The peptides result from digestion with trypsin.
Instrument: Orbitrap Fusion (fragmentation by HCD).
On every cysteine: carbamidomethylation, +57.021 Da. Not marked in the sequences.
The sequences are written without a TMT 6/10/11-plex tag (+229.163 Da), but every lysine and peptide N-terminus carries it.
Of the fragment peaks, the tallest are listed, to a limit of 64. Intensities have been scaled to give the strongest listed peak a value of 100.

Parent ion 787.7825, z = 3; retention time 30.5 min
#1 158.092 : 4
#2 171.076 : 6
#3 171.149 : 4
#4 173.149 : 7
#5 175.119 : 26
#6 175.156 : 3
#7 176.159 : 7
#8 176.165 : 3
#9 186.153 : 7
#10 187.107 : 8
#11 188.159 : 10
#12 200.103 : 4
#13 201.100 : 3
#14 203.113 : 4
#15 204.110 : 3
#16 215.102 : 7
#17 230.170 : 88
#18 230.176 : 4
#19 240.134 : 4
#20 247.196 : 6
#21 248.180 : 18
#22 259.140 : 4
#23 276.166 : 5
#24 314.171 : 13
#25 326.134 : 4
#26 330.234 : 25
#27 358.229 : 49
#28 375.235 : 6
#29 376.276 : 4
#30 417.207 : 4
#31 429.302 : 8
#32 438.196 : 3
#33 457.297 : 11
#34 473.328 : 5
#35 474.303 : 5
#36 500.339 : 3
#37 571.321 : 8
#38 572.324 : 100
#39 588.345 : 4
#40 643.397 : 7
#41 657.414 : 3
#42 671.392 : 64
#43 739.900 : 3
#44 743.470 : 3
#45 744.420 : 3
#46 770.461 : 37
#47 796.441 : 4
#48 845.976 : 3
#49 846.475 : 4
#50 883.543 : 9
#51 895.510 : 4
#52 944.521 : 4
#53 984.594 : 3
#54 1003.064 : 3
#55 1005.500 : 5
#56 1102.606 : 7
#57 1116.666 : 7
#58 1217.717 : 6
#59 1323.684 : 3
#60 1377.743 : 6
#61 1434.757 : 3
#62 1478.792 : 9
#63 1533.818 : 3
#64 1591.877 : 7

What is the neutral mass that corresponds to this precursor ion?
Take the m/z, subtract 1.00728, multiply what remains by 3, and you get 2360.326 Da.

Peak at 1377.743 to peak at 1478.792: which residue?
Spacing 101.049 -> threonine (T), residue mass 101.048.

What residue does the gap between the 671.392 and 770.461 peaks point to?
Gap: 99.069 | Match: valine (V) | Residue mass: 99.068

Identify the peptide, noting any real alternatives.
QVDVVITCTGNKNVVTR
Confidence in the match: firm

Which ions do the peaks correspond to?
y1-17 (158.092) | y1 (175.119) | internal-VD-28 (187.107) | internal-VD (215.102) | cleaved tag (230.170) | y2-17 (259.140) | y2 (276.166) | internal-VDV (314.171) | a1 (330.234) | b1 (358.229) | y3 (375.235) | a2 (429.302) | b2 (457.297) | y4 (474.303) | y5-17 (571.321) | b3 (572.324) | y5 (588.345) | a4 (643.397) | b4 (671.392) | y11^2 (739.900) | b5 (770.461) | y12^2 (796.441) | y13^2 (845.976) | y13^2+i (846.475) | b6 (883.543) | y14^2 (895.510) | b13^2 (944.521) | b7 (984.594) | y8 (1116.666) | y9 (1217.717) | y10 (1377.743) | y11 (1478.792) | y12 (1591.877)

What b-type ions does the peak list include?
b1, b2, b3, b4, b5, b6, b7 and b13.